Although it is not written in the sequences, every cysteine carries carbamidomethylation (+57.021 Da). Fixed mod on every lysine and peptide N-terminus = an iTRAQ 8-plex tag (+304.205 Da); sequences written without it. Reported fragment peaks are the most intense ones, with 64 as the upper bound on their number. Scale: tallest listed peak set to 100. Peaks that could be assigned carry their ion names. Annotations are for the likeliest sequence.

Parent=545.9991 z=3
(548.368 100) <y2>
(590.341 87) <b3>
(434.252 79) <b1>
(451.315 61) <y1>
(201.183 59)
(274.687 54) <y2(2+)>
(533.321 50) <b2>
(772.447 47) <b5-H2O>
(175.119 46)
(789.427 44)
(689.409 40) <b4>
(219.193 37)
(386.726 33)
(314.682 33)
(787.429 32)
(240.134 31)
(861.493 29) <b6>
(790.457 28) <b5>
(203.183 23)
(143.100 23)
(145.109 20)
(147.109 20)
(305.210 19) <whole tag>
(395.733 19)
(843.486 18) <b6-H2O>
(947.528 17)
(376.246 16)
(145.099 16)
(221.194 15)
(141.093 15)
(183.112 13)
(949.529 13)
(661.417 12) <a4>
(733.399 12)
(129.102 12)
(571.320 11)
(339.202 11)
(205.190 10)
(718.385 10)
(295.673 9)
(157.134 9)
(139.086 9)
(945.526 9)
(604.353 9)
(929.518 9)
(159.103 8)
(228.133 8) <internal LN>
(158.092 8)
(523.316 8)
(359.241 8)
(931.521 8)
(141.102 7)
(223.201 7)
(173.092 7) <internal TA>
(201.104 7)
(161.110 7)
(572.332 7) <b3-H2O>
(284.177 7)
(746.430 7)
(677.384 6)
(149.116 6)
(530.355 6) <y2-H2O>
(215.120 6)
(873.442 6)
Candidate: EVGVTALNPK 0.99
Modified residues: only the fixed ones | Calculated monoisotopic mass: 1634.9817 Da | Precursor mass error: -3.8 ppm | Cleavages seen: 8 of 9 | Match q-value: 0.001 | Order not shown by the fragments: L7-N8

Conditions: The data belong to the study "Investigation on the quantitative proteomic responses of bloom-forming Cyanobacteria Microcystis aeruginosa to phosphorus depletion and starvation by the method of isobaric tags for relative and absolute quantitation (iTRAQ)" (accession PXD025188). Organism: Microcystis aeruginosa. Recorded for this sample: strain: FACHB-905; material: cells; medium: BG-11 with varied phosphorus; time: 7 days; mixed conditions: phosphorus 5.4 mg/L (2 replicates), 0.054 mg/L (3 replicates), 0 mg/L (3 replicates); fraction: SCX fraction 6. The protein sample was treated with trypsin for digestion. Acquisition details: instrument Q Exactive HF, fragmentation HCD.